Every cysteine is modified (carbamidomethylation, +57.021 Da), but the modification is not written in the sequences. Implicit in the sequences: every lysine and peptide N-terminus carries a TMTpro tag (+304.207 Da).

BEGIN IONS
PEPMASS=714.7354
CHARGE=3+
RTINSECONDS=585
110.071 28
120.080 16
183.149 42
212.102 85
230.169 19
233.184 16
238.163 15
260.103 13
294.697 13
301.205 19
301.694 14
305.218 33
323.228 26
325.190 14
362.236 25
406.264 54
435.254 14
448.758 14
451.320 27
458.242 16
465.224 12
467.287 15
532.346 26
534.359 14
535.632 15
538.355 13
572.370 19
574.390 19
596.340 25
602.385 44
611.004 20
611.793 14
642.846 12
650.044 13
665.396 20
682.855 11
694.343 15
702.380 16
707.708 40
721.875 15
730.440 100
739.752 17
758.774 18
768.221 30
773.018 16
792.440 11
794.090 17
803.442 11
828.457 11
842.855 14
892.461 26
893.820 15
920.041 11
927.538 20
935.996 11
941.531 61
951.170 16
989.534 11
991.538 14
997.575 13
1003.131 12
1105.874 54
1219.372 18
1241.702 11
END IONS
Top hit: TPVQPNPIVYM[Oxidation]MK
How sure: low
Other possibilities: TPVQPNPIVYMM[Oxidation]K (low)
Positional isomers that this scan does not fully resolve.
Protein: NADH dehydrogenase [ubiquinone] 1 beta subcomplex subunit 10 (NDUFB10, O96000); Protein's organism: Homo sapiens; Precursor neutral mass: 2141.184 Da
Matched peaks (best match):
325.190  internal PVQ
406.264  b1+
451.320  y1+
574.390  a3+
602.385  b3+
665.396  y3-CH4SO+
730.440  b4+
892.461  y4+
941.531  b6+
991.538  y5+

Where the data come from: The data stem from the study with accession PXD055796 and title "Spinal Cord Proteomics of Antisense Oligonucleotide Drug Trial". The sample under study is from Homo sapiens. Conditions of this sample: run type: fraction series; material: spinal cord tissue; extract: high-pH reversed-phase peptide fraction; fraction: 24. Protease: trypsin. The spectra come from Orbitrap Astral, and fragmentation was by HCD.